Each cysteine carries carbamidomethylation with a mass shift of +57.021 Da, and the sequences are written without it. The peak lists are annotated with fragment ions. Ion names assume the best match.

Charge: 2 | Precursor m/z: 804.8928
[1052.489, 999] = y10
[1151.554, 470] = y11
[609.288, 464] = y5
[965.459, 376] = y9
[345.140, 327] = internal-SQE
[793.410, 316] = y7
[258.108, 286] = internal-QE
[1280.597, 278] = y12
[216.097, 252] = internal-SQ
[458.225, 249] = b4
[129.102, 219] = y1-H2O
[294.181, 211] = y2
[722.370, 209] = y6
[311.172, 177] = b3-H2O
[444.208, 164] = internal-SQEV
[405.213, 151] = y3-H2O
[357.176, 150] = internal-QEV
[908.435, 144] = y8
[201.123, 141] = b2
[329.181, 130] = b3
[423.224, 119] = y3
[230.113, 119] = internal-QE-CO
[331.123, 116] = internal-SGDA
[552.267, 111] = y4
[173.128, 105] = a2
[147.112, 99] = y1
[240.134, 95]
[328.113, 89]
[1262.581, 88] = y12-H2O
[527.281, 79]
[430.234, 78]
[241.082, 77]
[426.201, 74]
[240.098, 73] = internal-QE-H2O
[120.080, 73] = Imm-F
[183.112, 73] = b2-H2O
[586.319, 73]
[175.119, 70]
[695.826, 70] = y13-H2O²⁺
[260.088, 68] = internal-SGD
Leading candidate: LSQEVSGDALGEEFK
Estimated confidence: likely
Also possible: ISQEVSGDALGEEFK (unlikely)
Neutral mass: 1607.771 Da

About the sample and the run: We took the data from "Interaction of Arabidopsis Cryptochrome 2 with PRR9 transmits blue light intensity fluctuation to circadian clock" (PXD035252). Species of origin: Arabidopsis thaliana. Digest: trypsin. These are HCD spectra acquired on Orbitrap Fusion Lumos.